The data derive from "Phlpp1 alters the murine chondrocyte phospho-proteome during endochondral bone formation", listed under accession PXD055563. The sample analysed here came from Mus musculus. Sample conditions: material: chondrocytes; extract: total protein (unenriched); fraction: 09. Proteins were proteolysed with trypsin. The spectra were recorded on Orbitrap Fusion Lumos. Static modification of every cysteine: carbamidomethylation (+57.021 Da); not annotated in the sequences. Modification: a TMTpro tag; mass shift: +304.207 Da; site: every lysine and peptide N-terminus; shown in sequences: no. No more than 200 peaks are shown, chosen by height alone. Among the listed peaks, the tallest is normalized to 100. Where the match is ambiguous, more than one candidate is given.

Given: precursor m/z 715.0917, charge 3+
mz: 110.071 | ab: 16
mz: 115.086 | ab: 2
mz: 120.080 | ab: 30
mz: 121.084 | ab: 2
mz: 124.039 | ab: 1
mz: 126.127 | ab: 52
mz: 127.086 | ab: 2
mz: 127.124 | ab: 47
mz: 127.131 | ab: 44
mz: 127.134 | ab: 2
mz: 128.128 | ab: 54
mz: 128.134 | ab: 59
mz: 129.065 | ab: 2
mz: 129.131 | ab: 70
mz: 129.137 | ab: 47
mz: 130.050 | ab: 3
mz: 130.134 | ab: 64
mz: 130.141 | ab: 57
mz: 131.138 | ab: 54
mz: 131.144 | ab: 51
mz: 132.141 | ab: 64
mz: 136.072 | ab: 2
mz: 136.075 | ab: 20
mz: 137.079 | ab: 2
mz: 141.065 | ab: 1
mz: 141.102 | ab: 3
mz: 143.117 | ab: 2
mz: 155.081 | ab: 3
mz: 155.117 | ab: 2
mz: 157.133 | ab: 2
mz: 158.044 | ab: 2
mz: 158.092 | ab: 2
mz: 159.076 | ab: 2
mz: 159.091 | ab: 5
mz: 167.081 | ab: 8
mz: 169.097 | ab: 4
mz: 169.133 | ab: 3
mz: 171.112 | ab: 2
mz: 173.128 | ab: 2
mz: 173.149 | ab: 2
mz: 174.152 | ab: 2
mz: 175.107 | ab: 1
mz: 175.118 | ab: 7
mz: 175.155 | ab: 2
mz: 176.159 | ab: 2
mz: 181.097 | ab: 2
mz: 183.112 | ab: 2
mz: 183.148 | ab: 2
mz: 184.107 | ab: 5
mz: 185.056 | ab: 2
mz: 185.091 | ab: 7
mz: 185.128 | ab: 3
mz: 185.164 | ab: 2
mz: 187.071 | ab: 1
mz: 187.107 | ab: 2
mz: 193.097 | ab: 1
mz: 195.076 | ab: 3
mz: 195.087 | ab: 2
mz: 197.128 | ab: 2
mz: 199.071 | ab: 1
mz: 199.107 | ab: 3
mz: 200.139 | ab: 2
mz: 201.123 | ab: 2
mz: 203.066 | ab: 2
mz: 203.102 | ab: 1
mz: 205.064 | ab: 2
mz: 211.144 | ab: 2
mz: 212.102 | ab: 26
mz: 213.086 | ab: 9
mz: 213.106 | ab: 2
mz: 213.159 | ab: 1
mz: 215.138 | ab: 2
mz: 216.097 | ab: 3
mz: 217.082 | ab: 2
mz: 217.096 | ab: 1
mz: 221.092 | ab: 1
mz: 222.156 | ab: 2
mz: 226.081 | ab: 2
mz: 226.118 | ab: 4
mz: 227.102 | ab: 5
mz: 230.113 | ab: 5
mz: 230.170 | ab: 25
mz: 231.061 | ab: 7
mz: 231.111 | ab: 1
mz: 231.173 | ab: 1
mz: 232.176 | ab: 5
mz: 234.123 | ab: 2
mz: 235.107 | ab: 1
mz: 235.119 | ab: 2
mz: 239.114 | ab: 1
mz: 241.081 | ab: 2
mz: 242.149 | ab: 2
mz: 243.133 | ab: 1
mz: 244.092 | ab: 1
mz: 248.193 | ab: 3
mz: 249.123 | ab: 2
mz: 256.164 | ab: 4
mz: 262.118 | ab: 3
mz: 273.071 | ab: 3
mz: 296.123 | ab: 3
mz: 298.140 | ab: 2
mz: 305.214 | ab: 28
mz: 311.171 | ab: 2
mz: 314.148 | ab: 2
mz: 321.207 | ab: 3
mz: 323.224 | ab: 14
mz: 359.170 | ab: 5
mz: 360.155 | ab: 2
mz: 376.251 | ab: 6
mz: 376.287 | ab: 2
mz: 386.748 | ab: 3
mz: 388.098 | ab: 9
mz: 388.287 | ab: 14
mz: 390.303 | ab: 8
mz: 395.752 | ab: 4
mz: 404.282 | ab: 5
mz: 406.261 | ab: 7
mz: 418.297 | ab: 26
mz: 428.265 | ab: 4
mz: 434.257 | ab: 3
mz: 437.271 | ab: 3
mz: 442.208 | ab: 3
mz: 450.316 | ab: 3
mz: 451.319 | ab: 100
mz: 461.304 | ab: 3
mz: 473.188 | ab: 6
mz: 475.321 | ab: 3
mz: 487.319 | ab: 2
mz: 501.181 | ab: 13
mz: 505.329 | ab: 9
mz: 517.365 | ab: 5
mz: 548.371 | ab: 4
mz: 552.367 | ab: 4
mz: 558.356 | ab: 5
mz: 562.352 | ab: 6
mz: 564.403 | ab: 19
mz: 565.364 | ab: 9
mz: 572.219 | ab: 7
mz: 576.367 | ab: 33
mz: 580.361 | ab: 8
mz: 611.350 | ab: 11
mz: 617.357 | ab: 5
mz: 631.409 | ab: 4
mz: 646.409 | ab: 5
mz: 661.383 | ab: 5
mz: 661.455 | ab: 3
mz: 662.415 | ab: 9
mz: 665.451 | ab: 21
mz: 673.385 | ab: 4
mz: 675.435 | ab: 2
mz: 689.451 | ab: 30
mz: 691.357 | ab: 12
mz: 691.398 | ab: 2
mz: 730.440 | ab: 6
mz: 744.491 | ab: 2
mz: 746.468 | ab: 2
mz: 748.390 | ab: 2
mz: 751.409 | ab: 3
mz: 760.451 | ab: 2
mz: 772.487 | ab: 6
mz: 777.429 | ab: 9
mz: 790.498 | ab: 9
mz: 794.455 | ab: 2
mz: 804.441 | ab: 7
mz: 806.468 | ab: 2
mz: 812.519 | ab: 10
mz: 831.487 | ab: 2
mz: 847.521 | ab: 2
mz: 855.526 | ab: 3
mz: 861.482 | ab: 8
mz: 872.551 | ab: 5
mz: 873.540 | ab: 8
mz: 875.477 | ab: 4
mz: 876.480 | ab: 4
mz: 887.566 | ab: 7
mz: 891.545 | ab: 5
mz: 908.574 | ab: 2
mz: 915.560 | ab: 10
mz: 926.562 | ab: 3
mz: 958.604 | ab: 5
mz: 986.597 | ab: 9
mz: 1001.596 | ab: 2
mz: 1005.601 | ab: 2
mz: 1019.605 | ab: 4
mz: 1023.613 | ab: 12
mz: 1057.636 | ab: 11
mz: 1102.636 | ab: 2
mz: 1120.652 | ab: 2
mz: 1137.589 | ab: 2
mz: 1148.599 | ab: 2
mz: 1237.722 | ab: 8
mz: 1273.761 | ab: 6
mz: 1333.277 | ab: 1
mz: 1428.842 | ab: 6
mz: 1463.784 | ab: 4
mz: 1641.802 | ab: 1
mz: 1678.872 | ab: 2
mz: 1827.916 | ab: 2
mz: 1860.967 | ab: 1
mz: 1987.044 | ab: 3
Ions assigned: 120.08 [imm(F)]; 121.08 [imm(F) iso1]; 126.13 [tag reporter]; 127.12 [tag reporter]; 127.13 [tag reporter]; 127.13 [tag reporter]; 128.13 [tag reporter]; 128.13 [tag reporter]; 129.13 [tag reporter]; 129.14 [tag reporter]; 130.13 [tag reporter]; 130.14 [tag reporter]; 131.14 [tag reporter]; 131.14 [tag reporter]; 132.14 [tag reporter]; 305.21 [tag ion]; 359.17 [int. PNF]; 390.30 [a1]; 418.30 [b1]; 451.32 [y1]; 487.32 [b2-H2O]; 505.33 [b2]; 548.37 [a3]; 558.36 [b3-H2O]; 564.40 [y2]; 576.37 [b3]; 661.46 [a4]; 665.45 [y3]; 689.45 [b4]; 772.49 [b5-H2O]; 790.50 [b5]; 812.52 [y4]; 873.54 [b6-H2O]; 891.55 [b6]; 926.56 [y5]; 1001.60 [b7-H2O]; 1005.60 [y6-H2O]; 1019.61 [b7]; 1023.61 [y6]; 1102.64 [b8-H2O]; 1120.65 [b8]
Proposed peptide: LSALTTQTPNFTIK [0.99]
PTMs: only the fixed ones | Mass error: -0.6 ppm | Bonds covered: 13 of 13 | Protein: MICAL-like protein 2 (Micall2, Q3TN34) | Protein's organism: Mus musculus | Precursor neutral mass: 2142.253 Da